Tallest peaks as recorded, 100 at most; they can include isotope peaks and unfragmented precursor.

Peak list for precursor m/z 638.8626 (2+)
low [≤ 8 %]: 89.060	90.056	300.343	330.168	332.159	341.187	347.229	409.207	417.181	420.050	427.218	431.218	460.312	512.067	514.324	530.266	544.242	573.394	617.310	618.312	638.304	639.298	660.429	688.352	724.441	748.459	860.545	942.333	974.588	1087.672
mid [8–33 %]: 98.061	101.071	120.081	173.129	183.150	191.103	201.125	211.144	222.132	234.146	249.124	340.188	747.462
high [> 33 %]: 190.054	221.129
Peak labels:
190.054,b1
234.146,y2
347.229,y3
417.181,b3
460.312,y4
530.266,b4
573.394,y5
660.429,y6
747.462,y7
748.459,y7 isotope
860.545,y8
974.588,y9
1087.672,y10
Peptide: (+42.01)-M(+15.99)LNLSSLLISK
Match confidence: 0.99
Elemental formula: C56H101N13O18S
Monoisotopic mass: 1275.7108 Da
Mass error: -0.1 ppm
Matched intensity: 25%
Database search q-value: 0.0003
Species: Plasmodium falciparum
Order taken from the database: S10-K11

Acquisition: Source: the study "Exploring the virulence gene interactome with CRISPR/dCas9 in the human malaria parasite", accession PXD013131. This one is from Plasmodium falciparum 3D7. Formaldehyde cross-linked ring-stage parasites, nuclear chromatin sonicated, anti-HA immunoprecipitation of dCas9-3HA, on-bead trypsin/LysC digestion, C18 StageTip desalting; nanoLC-MS/MS data-dependent label-free on Q Exactive HF-X. The protein sample was treated with trypsin for digestion. Data were collected with HCD fragmentation on Q Exactive HF-X.